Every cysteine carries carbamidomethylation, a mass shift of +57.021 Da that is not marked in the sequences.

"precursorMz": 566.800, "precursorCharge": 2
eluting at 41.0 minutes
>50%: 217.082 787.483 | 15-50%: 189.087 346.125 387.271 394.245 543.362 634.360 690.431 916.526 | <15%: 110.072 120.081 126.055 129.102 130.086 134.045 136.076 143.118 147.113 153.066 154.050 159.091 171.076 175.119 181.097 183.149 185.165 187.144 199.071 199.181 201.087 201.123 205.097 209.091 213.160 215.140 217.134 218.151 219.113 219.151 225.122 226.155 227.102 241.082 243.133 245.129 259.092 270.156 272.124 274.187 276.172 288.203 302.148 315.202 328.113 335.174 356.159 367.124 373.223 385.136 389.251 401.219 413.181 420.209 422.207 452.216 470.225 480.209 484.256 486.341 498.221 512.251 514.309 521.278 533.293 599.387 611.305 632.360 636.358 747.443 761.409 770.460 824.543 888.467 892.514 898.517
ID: SEEPFGVIVR
ID confidence: 90%
Mods: none
Matched intensity: 64%
Bond coverage: 8 of 9
Protein's organism: Homo sapiens
Precursor neutral mass: 1131.585 Da
Order not fixed by the main ion series: S1-E2
Labelled peaks:
  120.081 immonium F
  175.119 y(1)
  185.165 int VI-CO
  189.087 a(2)
  199.071 b(2)-H2O
  205.097 int FG
  209.091 int EP-H2O
  213.160 int VI
  217.082 b(2)
  217.134 int PF-CO
  227.102 int EP
  241.082 int EE-H2O
  245.129 int PF
  259.092 int EE
  274.187 y(2)
  302.148 int PFG
  328.113 b(3)-H2O
  346.125 b(3)
  387.271 y(3)
  394.245 y(7)++
  401.219 int PFGV
  486.341 y(4)
  543.362 y(5)
  690.431 y(6)
  770.460 y(7)-NH3
  787.483 y(7)
  898.517 y(8)-H2O
  916.526 y(8)

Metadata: The origin of the sample is Homo sapiens. The technique used to fragment the peptides was HCD.